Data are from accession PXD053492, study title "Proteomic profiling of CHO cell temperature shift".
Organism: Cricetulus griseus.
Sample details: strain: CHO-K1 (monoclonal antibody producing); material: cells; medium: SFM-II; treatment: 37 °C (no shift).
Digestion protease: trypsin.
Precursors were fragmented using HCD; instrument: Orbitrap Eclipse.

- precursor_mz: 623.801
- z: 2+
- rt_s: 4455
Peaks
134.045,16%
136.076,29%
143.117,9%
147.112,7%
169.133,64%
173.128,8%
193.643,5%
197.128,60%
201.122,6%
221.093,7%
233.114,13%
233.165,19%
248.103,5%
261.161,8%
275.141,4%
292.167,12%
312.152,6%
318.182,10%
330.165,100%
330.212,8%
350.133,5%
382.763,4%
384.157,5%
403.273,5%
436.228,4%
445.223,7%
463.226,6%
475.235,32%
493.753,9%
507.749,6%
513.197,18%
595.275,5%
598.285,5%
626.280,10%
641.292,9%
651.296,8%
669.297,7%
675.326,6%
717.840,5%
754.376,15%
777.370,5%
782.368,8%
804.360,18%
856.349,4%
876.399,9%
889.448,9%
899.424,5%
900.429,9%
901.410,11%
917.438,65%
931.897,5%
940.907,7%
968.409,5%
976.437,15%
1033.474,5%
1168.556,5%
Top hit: YKYGYEIPVD
Certainty: 99%
Modified residues: none
Calculated mass: 1245.5918 Da
Bond coverage: 6 of 9
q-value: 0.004
Neutral mass: 1245.587 Da
Ions assigned: y_1 134.045; Imm-Y 136.076; y_2 233.114; b_2-NH3 275.141; b_2 292.167; y_3-H2O 312.152; y_3 330.165; GYE internal 350.133; YGY internal 384.157; b_8++ 507.749; YGYE internal 513.197; b_5 675.326; b_6 804.360; a_7 889.448; b_7-H2O 899.424; b_7-NH3 900.429; b_7 917.438